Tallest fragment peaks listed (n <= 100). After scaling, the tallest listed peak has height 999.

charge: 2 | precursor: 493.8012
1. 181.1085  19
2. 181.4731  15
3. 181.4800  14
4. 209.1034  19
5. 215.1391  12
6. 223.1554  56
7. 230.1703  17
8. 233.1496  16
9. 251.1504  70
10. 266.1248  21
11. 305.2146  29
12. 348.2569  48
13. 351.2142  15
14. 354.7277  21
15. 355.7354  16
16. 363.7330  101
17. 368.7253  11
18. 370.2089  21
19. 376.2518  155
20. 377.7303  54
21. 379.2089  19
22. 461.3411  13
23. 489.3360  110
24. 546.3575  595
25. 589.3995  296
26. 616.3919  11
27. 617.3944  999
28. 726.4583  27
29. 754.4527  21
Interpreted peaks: internal AH-CO at 181.1085, internal AH at 209.1034, y2-H2O at 215.1391, internal HL-CO at 223.1554, y2 at 233.1496, internal HL at 251.1504, internal GAH at 266.1248, whole tag at 305.2146, a1 at 348.2569, b5-H2O^2+ at 368.7253, y3 at 370.2089, b1 at 376.2518, b5^2+ at 377.7303, internal LGAH at 379.2089, a2 at 461.3411, b2 at 489.3360, b3 at 546.3575, a4 at 589.3995, b4 at 617.3944, a5 at 726.4583, b5 at 754.4527
Peptide: (+304.21)-ALGAHLT (prob. 95%)
Error: -0.3 ppm; Explained intensity: 93%; Cleavages seen: 5 of 6; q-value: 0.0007; Protein's organism: Mus musculus; Measured neutral mass: 985.588 Da; Specificity: one end was not made by the enzyme

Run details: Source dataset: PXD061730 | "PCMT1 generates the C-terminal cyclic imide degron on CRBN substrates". Species in the dataset: Homo sapiens and Mus musculus. Recorded for this sample: run type: fraction series; material: hippocampus; tmt channels: wild type and Crbn knockout mice (4 each); fraction: 4. Proteins were subjected to digestion with trypsin. Spectra were recorded on Orbitrap Eclipse using HCD fragmentation.